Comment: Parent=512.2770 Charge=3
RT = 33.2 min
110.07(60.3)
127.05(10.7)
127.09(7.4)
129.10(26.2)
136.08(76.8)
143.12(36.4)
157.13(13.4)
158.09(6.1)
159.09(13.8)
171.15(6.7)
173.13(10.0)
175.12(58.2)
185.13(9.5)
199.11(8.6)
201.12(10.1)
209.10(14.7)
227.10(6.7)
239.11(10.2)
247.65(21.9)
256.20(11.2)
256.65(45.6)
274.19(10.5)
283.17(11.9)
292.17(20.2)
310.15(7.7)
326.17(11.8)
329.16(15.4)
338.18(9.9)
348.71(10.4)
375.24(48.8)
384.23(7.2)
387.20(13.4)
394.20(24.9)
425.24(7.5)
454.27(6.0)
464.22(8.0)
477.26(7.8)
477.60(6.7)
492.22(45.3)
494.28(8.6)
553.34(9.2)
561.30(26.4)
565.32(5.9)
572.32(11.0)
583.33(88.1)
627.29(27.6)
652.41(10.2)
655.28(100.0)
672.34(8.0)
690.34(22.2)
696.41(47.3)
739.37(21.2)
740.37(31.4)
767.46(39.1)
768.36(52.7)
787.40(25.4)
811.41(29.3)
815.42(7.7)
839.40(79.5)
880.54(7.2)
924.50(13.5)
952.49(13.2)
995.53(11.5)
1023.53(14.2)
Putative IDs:
  (+57.02)-RDYYLALAHTVR: 65%
  other: 35%
Observed mass: 1533.809 Da
Labelled peaks: 175.12: y1, 274.19: y2, 375.24: y3, 256.65: y4²⁺, 583.33: y5, 292.17: y5²⁺, 696.41: y6, 348.71: y6²⁺, 767.46: y7, 384.23: y7²⁺, 880.54: y8, 329.16: b2, 492.22: b3, 655.28: b4, 839.40: b6, 952.49: b7, 1023.53: b8, 158.09: y1-NH3, 494.28: y4-H2O, 247.65: y4-H2O²⁺, 565.32: y5-H2O, 283.17: y5-H2O²⁺, 672.34: b11-NH3²⁺, 464.22: a3, 627.29: a4, 811.41: a6, 924.50: a7, 995.53: a8, 157.13: int. LA-CO, 173.13: int. TV-CO, 185.13: int. LA, 201.12: int. TV, 209.10: int. AH, 239.11: int. HT, 310.15: int. AHT, 338.18: int. HTV, 110.07: H immonium, 136.08: Y immonium

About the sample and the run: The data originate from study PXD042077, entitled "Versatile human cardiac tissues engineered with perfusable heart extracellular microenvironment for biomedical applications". Sample from Sus scrofa domesticus. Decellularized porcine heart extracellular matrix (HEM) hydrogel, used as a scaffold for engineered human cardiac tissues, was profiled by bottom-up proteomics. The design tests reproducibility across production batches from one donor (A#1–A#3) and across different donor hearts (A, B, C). Proteolysis: trypsin. Precursors were fragmented using HCD; instrument: Q Exactive HF.